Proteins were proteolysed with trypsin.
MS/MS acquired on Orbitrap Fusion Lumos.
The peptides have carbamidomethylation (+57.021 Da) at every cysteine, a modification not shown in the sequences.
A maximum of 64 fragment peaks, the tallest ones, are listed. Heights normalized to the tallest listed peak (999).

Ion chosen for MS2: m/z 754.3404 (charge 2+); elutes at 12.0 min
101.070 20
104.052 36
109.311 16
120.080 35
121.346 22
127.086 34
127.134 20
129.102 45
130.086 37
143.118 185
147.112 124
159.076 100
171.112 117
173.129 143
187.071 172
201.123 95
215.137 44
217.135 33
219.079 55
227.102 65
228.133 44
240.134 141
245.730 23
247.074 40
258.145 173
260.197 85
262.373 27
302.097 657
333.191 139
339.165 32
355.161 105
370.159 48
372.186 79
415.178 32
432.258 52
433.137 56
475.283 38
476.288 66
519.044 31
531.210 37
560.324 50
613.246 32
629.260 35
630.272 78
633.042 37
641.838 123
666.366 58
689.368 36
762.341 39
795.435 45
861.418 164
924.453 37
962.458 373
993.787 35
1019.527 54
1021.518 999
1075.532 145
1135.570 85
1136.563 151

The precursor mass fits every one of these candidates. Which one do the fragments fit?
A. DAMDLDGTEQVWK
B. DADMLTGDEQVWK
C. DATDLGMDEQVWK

Which one? B, DADMLTGDEQVWK. Tally of matched b and y ions: 9 for A, 11 for B and 6 for C.

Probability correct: 99%
Fragment annotation:
147.112: y1
333.191: y2
432.258: y3
560.324: y4
689.368: y5
861.418: y7
962.458: y8
1075.532: y9
187.071: b2
302.097: b3
433.137: b4
129.102: y1-H2O
130.086: y1-NH3
629.260: b6-H2O
159.076: a2
101.070: Q immonium
104.052: M immonium